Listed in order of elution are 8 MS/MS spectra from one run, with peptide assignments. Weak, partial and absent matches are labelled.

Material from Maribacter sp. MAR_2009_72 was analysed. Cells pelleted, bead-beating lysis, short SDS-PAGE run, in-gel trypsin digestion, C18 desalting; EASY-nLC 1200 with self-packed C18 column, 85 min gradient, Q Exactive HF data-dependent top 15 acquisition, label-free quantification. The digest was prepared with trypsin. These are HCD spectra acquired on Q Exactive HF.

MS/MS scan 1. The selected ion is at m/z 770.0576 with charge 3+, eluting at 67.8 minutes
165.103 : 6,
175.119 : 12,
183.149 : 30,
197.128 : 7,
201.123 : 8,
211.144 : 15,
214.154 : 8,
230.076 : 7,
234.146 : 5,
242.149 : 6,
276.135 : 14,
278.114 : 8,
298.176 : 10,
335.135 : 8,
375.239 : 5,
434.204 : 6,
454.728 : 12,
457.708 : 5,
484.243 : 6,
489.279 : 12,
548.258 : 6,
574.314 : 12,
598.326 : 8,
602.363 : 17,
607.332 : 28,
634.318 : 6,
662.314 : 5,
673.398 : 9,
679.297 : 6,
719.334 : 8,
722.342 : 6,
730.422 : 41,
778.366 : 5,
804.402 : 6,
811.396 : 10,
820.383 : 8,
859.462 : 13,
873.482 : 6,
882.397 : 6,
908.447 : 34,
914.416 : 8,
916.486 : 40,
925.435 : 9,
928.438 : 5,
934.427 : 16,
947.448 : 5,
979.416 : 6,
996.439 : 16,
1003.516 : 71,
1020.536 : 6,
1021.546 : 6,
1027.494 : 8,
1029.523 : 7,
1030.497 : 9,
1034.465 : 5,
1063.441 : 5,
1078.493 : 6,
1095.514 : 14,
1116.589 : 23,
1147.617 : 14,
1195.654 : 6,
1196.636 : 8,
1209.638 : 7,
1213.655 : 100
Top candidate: FQN[Deamidated]ASIGYNVPLSGEGALNSLR
Probability: 90%
Ion assignments: 175.119 is y1, 375.239 is y3, 489.279 is y4, 602.363 is y5, 673.398 is y6, 730.422 is y7, 859.462 is y8, 916.486 is y9, 1003.516 is y10, 1213.655 is y12, 607.332 is y12^2+, 276.135 is b2, 662.314 is b6, 719.334 is b7, 882.397 is b8, 996.439 is b9, 1095.514 is b10, 1195.654 is y12-H2O, 1196.636 is y12-NH3, 598.326 is y12-H2O^2+, 979.416 is b9-NH3, 1078.493 is b10-NH3, 634.318 is a6, 183.149 is int(PL-CO), 197.128 is int(VP), 201.123 is int(SI), 211.144 is int(PL), 242.149 is int(GAL), 278.114 is int(YN), 298.176 is int(PLS), 335.135 is int(GYN), 434.204 is int(GYNV), 484.243 is int(PLSGE)

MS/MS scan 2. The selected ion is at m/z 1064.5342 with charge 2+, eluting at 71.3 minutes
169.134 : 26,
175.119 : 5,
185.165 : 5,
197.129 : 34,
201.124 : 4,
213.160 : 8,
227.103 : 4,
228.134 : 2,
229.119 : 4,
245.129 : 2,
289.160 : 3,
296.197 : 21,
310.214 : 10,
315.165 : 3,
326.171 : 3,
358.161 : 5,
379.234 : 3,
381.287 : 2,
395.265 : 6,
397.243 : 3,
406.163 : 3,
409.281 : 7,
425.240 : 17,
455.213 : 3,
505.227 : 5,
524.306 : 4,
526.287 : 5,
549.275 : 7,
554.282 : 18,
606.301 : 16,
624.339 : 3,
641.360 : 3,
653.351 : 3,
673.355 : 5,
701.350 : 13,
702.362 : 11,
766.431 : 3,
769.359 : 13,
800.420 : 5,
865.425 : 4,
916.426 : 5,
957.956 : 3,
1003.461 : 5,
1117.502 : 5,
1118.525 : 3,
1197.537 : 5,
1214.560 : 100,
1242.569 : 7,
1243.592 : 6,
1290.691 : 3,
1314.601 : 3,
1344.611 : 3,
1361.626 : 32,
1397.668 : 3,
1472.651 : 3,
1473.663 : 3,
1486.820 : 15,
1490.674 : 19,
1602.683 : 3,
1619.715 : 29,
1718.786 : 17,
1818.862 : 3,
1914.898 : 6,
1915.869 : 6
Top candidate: VLPVVEEFPNSFYGPYNR selected as M+1
Probability: 99%
Ion assignments: 175.119 is y1, 289.160 is y2, 549.275 is y4, 606.301 is y5, 769.359 is y6, 916.426 is y7, 1003.461 is y8, 1117.502 is y9, 1214.560 is y10, 1361.626 is y11, 1490.674 is y12, 1619.715 is y13, 1718.786 is y14, 1914.898 is y16, 957.956 is y16^2+, 213.160 is b2, 310.214 is b3, 409.281 is b4, 766.431 is b7, 1197.537 is y10-NH3, 1344.611 is y11-NH3, 1472.651 is y12-H2O, 1473.663 is y12-NH3, 1602.683 is y13-NH3, 185.165 is a2, 381.287 is a4, 169.134 is int(PV-CO), 197.129 is int(PV), 201.124 is int(VE-CO), 229.119 is int(VE), 245.129 is int(FP), 296.197 is int(PVV), 358.161 is int(VEE), 406.163 is int(EEF), 425.240 is int(PVVE), 505.227 is int(VEEF), 554.282 is int(PVVEE), 701.350 is int(PVVEEF)

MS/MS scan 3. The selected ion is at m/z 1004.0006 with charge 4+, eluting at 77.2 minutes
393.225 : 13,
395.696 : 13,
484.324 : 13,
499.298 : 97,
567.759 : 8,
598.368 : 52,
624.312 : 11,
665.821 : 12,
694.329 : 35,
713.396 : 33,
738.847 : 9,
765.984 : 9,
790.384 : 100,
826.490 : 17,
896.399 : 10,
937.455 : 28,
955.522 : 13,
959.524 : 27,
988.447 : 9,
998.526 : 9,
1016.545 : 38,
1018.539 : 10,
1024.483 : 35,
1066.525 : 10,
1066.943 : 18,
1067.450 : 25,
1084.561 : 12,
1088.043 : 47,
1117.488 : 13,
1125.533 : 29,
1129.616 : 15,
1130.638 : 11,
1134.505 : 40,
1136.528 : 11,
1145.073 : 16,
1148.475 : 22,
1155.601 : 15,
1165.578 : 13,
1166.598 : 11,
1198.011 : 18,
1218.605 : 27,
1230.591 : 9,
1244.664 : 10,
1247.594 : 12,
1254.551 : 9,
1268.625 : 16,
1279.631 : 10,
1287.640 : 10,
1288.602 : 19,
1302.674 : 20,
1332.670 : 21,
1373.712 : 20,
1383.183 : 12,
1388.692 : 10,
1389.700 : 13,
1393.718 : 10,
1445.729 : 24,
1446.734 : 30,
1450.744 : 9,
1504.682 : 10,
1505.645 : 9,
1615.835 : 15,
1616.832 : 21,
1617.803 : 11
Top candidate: VASQINDNYEITGAVFNPDFEANKAFAEEIDVPLNR selected as M+2
Probability: 75%
Competing matches: VASQINDNYEITGAVFN[Deamidated]PDFEANKAFAEEIDVPLNR selected as M+1 15%
A deamidated peptide is hard to tell from a heavier isotope of the unmodified one.
Ion assignments for the leading candidate: 499.298 is y4, 598.368 is y5, 713.396 is y6, 826.490 is y7, 955.522 is y8, 1084.561 is y9, 1155.601 is y10, 1302.674 is y11, 1373.712 is y12, 1615.835 is y14, 1088.043 is y19^2+, 1145.073 is y20^2+, 1218.605 is y21^2+, 1134.505 is b10, 1247.594 is b11, 988.447 is b9-NH3, 1117.488 is b10-NH3, 1616.832 is y14 isotope

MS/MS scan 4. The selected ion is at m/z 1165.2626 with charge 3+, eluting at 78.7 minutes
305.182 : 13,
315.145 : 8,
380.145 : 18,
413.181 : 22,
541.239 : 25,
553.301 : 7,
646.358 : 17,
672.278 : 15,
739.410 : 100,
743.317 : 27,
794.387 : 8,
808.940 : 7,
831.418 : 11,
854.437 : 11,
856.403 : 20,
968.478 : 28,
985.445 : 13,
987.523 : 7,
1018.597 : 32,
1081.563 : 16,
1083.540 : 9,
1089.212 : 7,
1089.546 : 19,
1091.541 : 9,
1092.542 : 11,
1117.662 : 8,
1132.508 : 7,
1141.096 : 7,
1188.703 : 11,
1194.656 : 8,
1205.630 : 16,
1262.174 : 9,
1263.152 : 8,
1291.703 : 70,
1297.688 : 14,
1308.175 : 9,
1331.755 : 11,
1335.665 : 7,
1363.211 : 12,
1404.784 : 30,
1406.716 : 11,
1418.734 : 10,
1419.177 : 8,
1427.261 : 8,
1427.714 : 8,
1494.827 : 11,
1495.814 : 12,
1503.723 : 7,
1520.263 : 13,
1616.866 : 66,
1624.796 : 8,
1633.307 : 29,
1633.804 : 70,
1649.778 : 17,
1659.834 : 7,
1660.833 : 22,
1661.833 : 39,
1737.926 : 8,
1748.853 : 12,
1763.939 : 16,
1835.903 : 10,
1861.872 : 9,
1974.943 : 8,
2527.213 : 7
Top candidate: NIPEWQMAIEFQNKFPDLPLINDPSHITGK selected as M+1
Probability: 99%
Ion assignments: 305.182 is y3, 739.410 is y7, 854.437 is y8, 968.478 is y9, 1081.563 is y10, 1194.656 is y11, 1291.703 is y12, 646.358 is y12^2+, 1404.784 is y13, 1616.866 is y15, 808.940 is y15^2+, 1763.939 is y16, 1141.096 is y20^2+, 1205.630 is y21^2+, 1262.174 is y22^2+, 1297.688 is y23^2+, 1363.211 is y24^2+, 1427.261 is y25^2+, 1520.263 is y26^2+, 1633.307 is y28^2+, 1089.212 is y28^3+, 1083.540 is b9, 1263.152 is b21^2+, 1418.734 is y25-NH3^2+, 1624.796 is y28-NH3^2+, 856.403 is b14-H2O^2+, 1092.542 is b18-H2O^2+, 315.145 is int(WQ), 413.181 is int(PEW), 541.239 is int(PEWQ), 553.301 is int(PLIND), 672.278 is int(PEWQM), 743.317 is int(PEWQMA), 1089.546 is y28^3+ isotope, 1633.804 is y28^2+ isotope

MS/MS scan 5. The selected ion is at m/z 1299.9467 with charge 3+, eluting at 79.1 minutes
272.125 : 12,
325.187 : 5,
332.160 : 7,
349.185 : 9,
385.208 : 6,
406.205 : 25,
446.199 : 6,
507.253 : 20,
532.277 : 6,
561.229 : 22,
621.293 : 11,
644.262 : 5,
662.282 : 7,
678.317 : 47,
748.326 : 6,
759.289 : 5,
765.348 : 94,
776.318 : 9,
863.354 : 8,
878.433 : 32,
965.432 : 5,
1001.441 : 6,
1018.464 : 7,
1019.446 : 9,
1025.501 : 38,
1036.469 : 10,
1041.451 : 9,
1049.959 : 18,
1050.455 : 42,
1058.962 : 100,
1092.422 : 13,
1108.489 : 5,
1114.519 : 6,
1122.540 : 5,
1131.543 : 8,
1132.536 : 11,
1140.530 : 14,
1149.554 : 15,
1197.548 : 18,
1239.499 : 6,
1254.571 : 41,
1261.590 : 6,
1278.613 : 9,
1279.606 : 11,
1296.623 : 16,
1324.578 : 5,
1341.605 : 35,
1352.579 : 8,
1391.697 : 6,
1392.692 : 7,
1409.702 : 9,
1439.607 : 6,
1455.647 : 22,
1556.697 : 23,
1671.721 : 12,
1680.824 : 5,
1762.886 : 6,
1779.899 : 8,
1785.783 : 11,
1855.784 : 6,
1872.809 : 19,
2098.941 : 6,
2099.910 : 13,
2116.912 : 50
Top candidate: GLSSFSGSNQALFIVDGVPFSNDTNSGGDFLSGNTGSSR selected as M+2
Probability: 99%
Ion assignments: 349.185 is y3, 406.205 is y4, 507.253 is y5, 621.293 is y6, 678.317 is y7, 765.348 is y8, 878.433 is y9, 1025.501 is y10, 1140.530 is y11, 1197.548 is y12, 1254.571 is y13, 1341.605 is y14, 1455.647 is y15, 1556.697 is y16, 1671.721 is y17, 1872.809 is y19, 2116.912 is y21, 1058.962 is y21^2+, 1108.489 is y22^2+, 965.432 is b10, 1036.469 is b11, 1149.554 is b12, 1296.623 is b13, 1409.702 is b14, 1680.824 is b17, 1779.899 is b18, 332.160 is y3-NH3, 748.326 is y8-NH3, 1324.578 is y14-NH3, 1855.784 is y19-NH3, 1049.959 is y21-H2O^2+, 1050.455 is y21-NH3^2+, 1018.464 is b11-H2O, 1019.446 is b11-NH3, 1131.543 is b12-H2O, 1132.536 is b12-NH3, 1278.613 is b13-H2O, 1279.606 is b13-NH3, 1391.697 is b14-H2O, 1392.692 is b14-NH3, 272.125 is int(VDG), 385.208 is int(IVDG), 561.229 is int(PFSND), 662.282 is int(PFSNDT)

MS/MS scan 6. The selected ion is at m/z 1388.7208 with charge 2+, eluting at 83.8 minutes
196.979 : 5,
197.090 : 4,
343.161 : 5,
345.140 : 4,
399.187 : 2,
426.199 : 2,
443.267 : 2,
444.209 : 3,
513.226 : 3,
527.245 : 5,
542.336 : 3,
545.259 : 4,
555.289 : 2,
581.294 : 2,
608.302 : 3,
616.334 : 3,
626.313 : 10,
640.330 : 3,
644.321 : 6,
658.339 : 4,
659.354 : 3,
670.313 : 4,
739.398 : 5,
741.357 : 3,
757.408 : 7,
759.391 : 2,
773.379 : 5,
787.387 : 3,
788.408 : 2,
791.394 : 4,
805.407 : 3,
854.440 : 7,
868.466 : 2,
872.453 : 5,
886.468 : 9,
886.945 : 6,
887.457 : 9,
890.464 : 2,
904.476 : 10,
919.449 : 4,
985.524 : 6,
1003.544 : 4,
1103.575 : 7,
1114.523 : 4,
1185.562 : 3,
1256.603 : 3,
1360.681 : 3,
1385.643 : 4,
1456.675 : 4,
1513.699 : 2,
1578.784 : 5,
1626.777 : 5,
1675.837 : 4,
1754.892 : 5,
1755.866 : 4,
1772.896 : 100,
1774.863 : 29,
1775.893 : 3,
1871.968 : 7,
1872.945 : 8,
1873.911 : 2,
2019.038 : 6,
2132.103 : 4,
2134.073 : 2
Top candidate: VGADTSIIFVPPAFAADAIMEAAEAGIK selected as M+1
Probability: 90%
Ion assignments: 788.408 is y8, 919.449 is y9, 1103.575 is y11, 1360.681 is y14, 1578.784 is y16, 1675.837 is y17, 1772.896 is y18, 886.945 is y18^2+, 1871.968 is y19, 2019.038 is y20, 2132.103 is y21, 343.161 is b4, 444.209 is b5, 644.321 is b7, 757.408 is b8, 904.476 is b9, 1003.544 is b10, 1754.892 is y18-H2O, 1755.866 is y18-NH3, 426.199 is b5-H2O, 513.226 is b6-H2O, 626.313 is b7-H2O, 739.398 is b8-H2O, 886.468 is b9-H2O, 985.524 is b10-H2O, 616.334 is a7, 345.140 is int(GADT), 555.289 is int(PPAFAA)

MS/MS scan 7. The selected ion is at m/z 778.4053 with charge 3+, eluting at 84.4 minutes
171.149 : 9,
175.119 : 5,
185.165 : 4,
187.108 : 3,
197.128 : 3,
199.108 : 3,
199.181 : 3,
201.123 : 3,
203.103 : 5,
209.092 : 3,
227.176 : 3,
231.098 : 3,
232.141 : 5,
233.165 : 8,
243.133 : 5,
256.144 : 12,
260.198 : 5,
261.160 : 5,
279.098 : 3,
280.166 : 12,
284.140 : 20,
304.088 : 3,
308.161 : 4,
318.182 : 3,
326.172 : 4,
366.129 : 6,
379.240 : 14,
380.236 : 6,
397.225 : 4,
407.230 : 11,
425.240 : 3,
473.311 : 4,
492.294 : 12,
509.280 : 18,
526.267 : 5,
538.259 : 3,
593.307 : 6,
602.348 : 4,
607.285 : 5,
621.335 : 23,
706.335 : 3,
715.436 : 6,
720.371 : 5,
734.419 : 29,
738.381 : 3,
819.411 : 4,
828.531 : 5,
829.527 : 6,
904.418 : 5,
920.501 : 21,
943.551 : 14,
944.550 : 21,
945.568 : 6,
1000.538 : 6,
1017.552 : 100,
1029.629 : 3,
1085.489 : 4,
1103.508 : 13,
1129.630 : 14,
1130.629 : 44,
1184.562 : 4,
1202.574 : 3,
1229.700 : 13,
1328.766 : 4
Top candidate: LFGYGSISYDVLPWLEIFGR selected as M+1
Probability: 99%
Ion assignments: 175.119 is y1, 232.141 is y2, 492.294 is y4, 621.335 is y5, 734.419 is y6, 920.501 is y7, 1017.552 is y8, 509.280 is y8^2+, 1130.629 is y9, 1229.700 is y10, 261.160 is b2, 318.182 is b3, 738.381 is b7, 1103.508 is b10, 1202.574 is b11, 607.285 is b6-H2O, 720.371 is b7-H2O, 1085.489 is b10-H2O, 1184.562 is b11-H2O, 233.165 is a2, 201.123 is int(SI), 243.133 is int(LE), 256.144 is int(PW-CO), 279.098 is int(YD), 284.140 is int(PW), 366.129 is int(SYD), 397.225 is int(LPW), 425.240 is int(DVLP), 526.267 is int(PWLE)

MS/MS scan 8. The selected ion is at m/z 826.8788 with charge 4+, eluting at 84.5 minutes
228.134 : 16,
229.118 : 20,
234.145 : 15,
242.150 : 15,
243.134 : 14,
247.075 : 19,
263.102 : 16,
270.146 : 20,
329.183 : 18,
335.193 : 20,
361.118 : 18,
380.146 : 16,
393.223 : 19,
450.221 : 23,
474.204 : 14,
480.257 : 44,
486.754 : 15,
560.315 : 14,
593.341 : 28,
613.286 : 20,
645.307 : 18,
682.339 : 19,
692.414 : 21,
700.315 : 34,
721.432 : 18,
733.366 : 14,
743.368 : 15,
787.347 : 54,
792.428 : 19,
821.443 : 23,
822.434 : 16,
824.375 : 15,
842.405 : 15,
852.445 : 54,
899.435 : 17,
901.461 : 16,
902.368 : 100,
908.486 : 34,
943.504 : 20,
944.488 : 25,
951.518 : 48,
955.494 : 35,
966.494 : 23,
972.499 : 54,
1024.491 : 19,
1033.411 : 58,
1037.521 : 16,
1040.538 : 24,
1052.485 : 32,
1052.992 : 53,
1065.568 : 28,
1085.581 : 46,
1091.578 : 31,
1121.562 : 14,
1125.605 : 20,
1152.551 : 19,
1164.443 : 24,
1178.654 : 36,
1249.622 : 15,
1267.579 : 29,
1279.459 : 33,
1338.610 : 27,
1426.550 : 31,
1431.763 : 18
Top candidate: STVEEVKQAIYTDLQTAFDMMDSSYDTSK selected as M+1
Probability: 95%
Ion assignments: 234.145 is y2, 335.193 is y3, 450.221 is y4, 613.286 is y5, 700.315 is y6, 787.347 is y7, 902.368 is y8, 1033.411 is y9, 1164.443 is y10, 1426.550 is y12, 645.307 is b6, 901.461 is b8, 972.499 is b9, 486.754 is b9^2+, 1085.581 is b10, 270.146 is b3-H2O, 380.146 is int(YTD)